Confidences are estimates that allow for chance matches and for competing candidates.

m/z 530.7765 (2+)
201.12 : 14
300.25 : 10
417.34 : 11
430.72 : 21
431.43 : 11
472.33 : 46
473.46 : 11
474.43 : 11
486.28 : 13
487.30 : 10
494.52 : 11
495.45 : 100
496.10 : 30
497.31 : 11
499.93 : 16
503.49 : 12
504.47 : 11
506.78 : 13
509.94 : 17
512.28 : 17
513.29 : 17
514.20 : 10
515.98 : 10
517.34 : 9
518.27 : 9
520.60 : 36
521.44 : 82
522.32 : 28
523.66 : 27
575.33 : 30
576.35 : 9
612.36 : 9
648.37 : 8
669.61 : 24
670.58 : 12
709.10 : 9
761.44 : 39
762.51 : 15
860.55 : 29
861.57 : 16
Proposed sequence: AEVWSALER, almost certain
Share of listed intensity explained: 45% | Bond coverage: 5 of 8 | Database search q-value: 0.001 | From protein: Unconventional_myosin (LINF_320045900, A0A6L0XMH7) | Residues: 739-747 | Protein's organism: Leishmania infantum | Measured neutral mass: 1059.538 Da
Assigned peaks: y_3 417.34; y_5 575.33; y_6 761.44; y_7 860.55; y_8++ 495.45; b_2 201.12; b_3 300.25; b_4 486.28; parent-H2O++ 521.44; y_5 isotope 576.35; y_6 isotope 762.51; y_7 isotope 861.57

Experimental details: Species sampled: Leishmania infantum. Experimental condition: material: promastigote cells; genotype: 3xmyc-mCherry::CUL1 tagged; treatment: anti-myc pull-down, bait CUL1; extract: anti-myc immunoprecipitate, on-bead tryptic digest. Digestion was done with trypsin. MS instrument: LTQ Orbitrap Velos | fragmentation: CID. The fragment scans are low resolution (about ±0.5 m/z).